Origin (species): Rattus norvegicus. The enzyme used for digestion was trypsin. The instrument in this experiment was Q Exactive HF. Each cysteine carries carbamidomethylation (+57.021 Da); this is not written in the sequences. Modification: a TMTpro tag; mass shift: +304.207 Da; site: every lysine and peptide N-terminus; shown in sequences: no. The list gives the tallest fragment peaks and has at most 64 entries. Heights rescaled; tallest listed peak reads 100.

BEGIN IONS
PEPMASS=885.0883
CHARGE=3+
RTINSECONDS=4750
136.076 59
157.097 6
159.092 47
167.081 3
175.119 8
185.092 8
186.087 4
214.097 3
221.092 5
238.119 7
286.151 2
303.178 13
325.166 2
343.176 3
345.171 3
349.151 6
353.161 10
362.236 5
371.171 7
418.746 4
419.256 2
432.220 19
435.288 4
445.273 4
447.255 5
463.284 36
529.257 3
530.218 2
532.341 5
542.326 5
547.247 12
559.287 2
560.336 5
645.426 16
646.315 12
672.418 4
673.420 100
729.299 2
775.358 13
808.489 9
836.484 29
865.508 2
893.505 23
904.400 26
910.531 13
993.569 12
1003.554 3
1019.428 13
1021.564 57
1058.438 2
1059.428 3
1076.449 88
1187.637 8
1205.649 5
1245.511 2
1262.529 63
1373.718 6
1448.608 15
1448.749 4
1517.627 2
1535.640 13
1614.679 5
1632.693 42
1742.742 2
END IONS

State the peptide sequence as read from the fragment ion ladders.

The precursor at m/z 885.0883, charge 3+, has a neutral mass of 2652.243 Da.

y-ion ladder, read starting at the C-terminus, from H2O plus a proton (19.018):
y1 175.119: +156.101 = R
y2 303.178: +128.059 = Q
y3 432.220: +129.042 = E
y4 547.247: +115.027 = D
y5 646.315: +99.068 = V
y6 775.358: +129.043 = E
y7 904.400: +129.042 = E
y8 1019.428: +115.028 = D
y9 1076.449: +57.021 = G
y10 1262.529: +186.080 = W
y11 1448.608: +186.079 = W
y12 1535.640: +87.032 = S
y13 1632.693: +97.053 = P
Remaining mass between the last y ion and MH+: 1020.56 = residues not identified by this step

b-ion ladder, read starting at the N-terminus, from a single proton (1.007):
b1 362.236: +361.229 = G with the terminal +304.21
b2 463.284: +101.048 = T
b3 560.336: +97.052 = P
b4 673.420: +113.084 = L/I
b5 836.484: +163.064 = Y
b6 893.505: +57.021 = G
b7 1021.564: +128.059 = Q
b9 1205.649: +184.085 = possibly P + S

The sequence assigned to this spectrum is GTPLYGQPSWWGDEEVDEQR, and its computed mass is 2652.242 Da. Caveat: nothing in these steps tells L from I.

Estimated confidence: 99%
Fragment annotation: 175.119 is y1 +R, 303.178 is y2 +Q, 432.220 is y3 +E, 547.247 is y4 +D, 646.315 is y5 +V, 775.358 is y6 +E, 904.400 is y7 +E, 1019.428 is y8 +D, 1076.449 is y9 +G, 1262.529 is y10 +W, 1448.608 is y11 +W, 1535.640 is y12 +S, 1632.693 is y13 +P, 362.236 is b1 +G, 463.284 is b2 +T, 560.336 is b3 +P, 673.420 is b4 +L, 836.484 is b5 +Y, 893.505 is b6 +G, 1021.564 is b7 +Q, 1205.649 is b9 +PS, 286.151 is y2-NH3, 530.218 is y4-NH3, 1058.438 is y9-H2O, 1059.428 is y9-NH3, 1245.511 is y10-NH3, 1517.627 is y12-H2O, 1614.679 is y13-H2O, 1742.742 is y14-H2O, 445.273 is b2-H2O, 542.326 is b3-H2O, 1003.554 is b7-H2O, 1187.637 is b9-H2O, 1373.718 is b10-H2O, 435.288 is a2, 532.341 is a3, 645.426 is a4, 808.489 is a5, 865.508 is a6, 993.569 is a7, 157.097 is int(PS-CO), 167.081 is int(PS-H2O), 185.092 is int(PS), 186.087 is int(GQ), 221.092 is int(YG), 349.151 is int(YGQ), 353.161 is int(PSW-H2O), 371.171 is int(PSW), 559.287 is int(PLYGQ), 729.299 is int(PSWWGD), 136.076 is Imm-Y, 159.092 is Imm-W